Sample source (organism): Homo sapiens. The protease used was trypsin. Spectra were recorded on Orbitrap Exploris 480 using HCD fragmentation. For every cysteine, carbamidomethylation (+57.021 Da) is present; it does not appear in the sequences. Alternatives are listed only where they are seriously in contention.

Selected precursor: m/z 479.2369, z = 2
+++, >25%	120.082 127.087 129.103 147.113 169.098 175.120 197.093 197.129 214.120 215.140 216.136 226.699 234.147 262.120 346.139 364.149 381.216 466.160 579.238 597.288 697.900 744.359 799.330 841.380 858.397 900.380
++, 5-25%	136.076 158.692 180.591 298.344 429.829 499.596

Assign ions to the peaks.
147.113: y(1), 234.147: y(2), 381.216: y(3), 597.288: y(5), 744.359: y(6), 858.397: y(7), 214.120: b(2), 129.103: y(1)-H2O, 216.136: y(2)-H2O, 841.380: y(7)-NH3, 197.093: b(2)-NH3, 262.120: NF internal, 346.139: FSE-H2O internal, 364.149: FSE internal, 120.082: imm. F

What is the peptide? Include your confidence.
{"VNFSEFSK": 0.99}

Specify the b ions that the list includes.
b2.

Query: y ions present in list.
y1, y2, y3, y5, y6 and y7.

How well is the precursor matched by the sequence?
The expected m/z is 479.2374, making the error -1.1 ppm.